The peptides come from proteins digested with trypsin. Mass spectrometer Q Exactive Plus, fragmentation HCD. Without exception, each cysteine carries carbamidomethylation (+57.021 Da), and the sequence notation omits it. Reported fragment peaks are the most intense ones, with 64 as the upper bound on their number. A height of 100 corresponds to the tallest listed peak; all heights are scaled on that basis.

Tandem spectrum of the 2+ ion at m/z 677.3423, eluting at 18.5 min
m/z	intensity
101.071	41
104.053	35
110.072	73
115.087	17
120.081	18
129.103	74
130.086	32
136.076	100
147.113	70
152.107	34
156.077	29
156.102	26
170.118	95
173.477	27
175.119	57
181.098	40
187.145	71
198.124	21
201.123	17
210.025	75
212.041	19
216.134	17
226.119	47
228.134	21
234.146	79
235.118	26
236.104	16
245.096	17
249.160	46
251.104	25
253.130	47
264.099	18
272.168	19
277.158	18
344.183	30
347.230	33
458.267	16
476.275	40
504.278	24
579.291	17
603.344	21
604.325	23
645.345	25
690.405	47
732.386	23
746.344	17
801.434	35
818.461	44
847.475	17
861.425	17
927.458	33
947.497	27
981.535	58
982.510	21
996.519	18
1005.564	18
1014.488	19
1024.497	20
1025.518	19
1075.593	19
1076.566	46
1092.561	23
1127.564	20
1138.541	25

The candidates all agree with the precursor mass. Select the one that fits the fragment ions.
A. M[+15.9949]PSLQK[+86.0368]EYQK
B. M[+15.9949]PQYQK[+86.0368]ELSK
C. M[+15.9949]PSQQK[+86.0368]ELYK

M[+15.9949]PQYQK[+86.0368]ELSK, labeled B.

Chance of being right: 0.90
Interpreted peaks:
ion	m/z
Q immonium	101.071
M immonium	104.053
y1-H2O	129.103
y1-NH3	130.086
Y immonium	136.076
y1	147.113
b2-CH4SO	181.098
y2-H2O	216.134
y2	234.146
b2	245.096
y3	347.230
y4-H2O	458.267
y4	476.275
precursor-CH4SO 2+	645.345
y5	690.405
y6-NH3	801.434
y6	818.461
y7	981.535
y8-NH3	1092.561